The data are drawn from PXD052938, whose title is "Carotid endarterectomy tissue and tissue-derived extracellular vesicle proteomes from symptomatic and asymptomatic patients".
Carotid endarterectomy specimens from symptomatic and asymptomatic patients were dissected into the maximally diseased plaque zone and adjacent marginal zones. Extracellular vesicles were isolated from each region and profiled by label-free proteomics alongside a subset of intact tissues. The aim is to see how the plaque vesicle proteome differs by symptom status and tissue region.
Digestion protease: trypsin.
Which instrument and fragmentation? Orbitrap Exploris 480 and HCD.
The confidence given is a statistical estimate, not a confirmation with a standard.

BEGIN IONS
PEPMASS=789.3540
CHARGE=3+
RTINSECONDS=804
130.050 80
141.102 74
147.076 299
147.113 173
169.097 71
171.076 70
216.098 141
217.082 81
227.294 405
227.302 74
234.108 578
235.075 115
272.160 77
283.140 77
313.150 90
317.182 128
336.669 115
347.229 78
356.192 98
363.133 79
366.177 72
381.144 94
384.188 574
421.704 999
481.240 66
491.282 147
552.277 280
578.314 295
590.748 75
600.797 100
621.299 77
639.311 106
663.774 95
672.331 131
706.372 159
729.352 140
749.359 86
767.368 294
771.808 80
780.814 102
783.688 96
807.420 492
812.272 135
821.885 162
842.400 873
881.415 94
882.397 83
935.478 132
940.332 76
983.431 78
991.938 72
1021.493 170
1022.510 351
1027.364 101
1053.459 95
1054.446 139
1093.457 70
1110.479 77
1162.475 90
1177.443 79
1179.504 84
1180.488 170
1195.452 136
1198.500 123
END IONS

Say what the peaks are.
147.113 y1+
347.229 y3+
491.282 y5+
578.314 y6+
706.372 y7+
807.420 y8+
935.478 y9+
1022.510 y10+
991.938 y21++
169.097 b2+
283.140 b3+
384.188 b4+
481.240 b5+
552.277 b6+
639.311 b7+
767.368 b9+
881.415 b10+
1053.459 b12+
1110.479 b13+
983.431 y21-NH3++
366.177 b4-H2O+
621.299 b7-H2O+
749.359 b9-H2O+
1093.457 b13-NH3+
1179.504 b14-H2O+
1180.488 b14-NH3+
141.102 a2+
356.192 a4+
216.098 NT internal
235.075 SM[+15.9949] internal
313.150 PNT internal
363.133 M[+15.9949]SQ internal

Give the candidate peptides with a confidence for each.
* APNTPASGANGDGSM[+15.9949]SQTQSGSTVK, high, 99%

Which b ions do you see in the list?
b2, b3, b4, b5, b6, b7, b9, b10, b12 and b13.

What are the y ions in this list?
y1, y3, y5, y6, y7, y8, y9, y10 and y21.

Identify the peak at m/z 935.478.
That peak, m/z 935.478, is y9+: the last 9 residues (QTQSGSTVK), charge 1+.